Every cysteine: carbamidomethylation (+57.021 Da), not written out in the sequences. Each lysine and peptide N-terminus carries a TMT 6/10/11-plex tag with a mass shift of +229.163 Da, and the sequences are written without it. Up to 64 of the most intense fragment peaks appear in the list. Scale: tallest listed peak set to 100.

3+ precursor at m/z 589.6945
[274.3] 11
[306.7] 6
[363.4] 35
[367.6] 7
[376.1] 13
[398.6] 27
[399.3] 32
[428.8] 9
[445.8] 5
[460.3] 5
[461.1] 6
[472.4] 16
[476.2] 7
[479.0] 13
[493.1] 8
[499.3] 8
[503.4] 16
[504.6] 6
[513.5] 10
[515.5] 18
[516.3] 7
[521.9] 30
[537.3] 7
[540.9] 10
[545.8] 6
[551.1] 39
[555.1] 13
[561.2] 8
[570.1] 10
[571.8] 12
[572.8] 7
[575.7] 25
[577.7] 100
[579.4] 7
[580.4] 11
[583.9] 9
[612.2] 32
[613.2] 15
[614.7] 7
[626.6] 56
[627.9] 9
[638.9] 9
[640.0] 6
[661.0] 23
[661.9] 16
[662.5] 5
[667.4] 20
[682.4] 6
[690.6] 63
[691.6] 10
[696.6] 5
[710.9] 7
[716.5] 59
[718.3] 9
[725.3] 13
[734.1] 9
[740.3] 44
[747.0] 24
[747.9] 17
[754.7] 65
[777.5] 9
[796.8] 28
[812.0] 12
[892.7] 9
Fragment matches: y2+ (274.3) | y4+ (515.5) | y15++ (734.1) | parent-H2O+++ (583.9)
Peptide call: AAGLGDLGAALLQLVR (prob. 0.90)
Modified residues: only the fixed ones
Formula: C76[13C]4H140N21[15N]O22
Share of listed intensity explained: 4%
Cleavages seen: 3 of 15
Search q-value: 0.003
Observed mass: 1766.062 Da
Order not shown by the fragments: A2-L12, Q13-L14, V15-R16

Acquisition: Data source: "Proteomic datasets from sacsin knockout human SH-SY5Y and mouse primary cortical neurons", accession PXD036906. The sample was sourced from Mus musculus. The study asks how loss of sacsin, the protein mutated in the inherited cerebellar ataxia ARSACS, causes cellular deficits. Sacsin knockout and wild type human SH-SY5Y cells and mouse primary cortical neurons were profiled by proteome, phosphoproteome, kinome and surfaceome analyses. The single run here is a TMT-multiplexed primary neuron proteome search result that combines both genotypes. The protease here was trypsin. Fragmented using CID. Fragment tolerance: 0.5 m/z.